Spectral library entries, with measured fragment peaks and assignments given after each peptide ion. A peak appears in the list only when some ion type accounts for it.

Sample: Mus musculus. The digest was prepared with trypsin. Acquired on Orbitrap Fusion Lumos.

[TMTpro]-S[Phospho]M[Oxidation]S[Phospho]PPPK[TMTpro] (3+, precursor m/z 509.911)
305.214[9] = cleaved tag
371.742[4] = y4²⁺
451.319[28] = y1
521.270[2] = b2-H3PO4
548.372[100] = y2
645.425[58] = y3
688.268[8] = b3-H3PO4
Probability correct: 99%

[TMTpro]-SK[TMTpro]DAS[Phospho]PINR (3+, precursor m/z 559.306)
175.118[74] = y1
305.214[70] = cleaved tag
499.298[100] = y4
639.356[59] = y6-H3PO4
939.574[36] = b3
1079.632[69] = b5-H3PO4
1274.655[22] = b6
1403.790[47] = b8-H3PO4
Probability correct: 99%